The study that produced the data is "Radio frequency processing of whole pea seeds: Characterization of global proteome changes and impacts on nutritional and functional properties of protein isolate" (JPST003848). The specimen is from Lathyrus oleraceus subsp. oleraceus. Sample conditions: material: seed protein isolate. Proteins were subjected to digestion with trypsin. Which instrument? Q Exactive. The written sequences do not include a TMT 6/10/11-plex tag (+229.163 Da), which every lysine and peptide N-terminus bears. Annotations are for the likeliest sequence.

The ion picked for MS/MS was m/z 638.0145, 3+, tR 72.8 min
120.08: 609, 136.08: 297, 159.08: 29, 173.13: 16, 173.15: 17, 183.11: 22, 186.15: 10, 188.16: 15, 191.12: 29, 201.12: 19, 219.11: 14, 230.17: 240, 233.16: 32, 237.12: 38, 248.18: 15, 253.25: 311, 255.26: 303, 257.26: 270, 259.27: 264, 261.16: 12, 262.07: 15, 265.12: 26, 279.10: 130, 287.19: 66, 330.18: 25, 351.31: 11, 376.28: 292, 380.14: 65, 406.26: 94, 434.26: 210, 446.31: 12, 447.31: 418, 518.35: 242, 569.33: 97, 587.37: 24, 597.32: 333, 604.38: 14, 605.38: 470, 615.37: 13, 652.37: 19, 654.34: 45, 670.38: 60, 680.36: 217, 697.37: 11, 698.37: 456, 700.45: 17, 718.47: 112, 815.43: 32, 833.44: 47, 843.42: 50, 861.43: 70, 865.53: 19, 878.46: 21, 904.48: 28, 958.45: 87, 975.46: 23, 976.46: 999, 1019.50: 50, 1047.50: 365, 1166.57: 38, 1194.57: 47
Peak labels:
120.08  F immonium
136.08  Y immonium
159.08  int. SA
173.13  int. LS-CO
183.11  int. LS-H2O
191.12  int. AF-CO
201.12  int. LS
219.11  int. AF
230.17  cleaved tag
233.16  int. FL-CO
237.12  int. YT-CO
261.16  int. FL
265.12  int. YT
279.10  int. YD
287.19  b1
376.28  y1
380.14  int. TYD
406.26  a2
434.26  b2
447.31  y2
518.35  y3
569.33  a3
587.37  y4-H2O
597.32  b3
605.38  y4
670.38  a4
680.36  b4-H2O
698.37  b4
700.45  y5-H2O
718.47  y5
833.44  a5
843.42  b5-H2O
861.43  b5
865.53  y6
958.45  b6-H2O
976.46  b6
1019.50  a7
1047.50  b7
1166.57  a8
1194.57  b8
Plausible peptides:
* GFYTYDAFLSAAK: 99%
Modified residues: only the fixed ones
Precursor mass error: +1.7 ppm
Explained intensity: 81%
Bonds covered: 12 of 12
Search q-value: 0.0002
Source protein: chitinase (KIW84_050016, A0A9D5AE28)
Protein positions: 94-106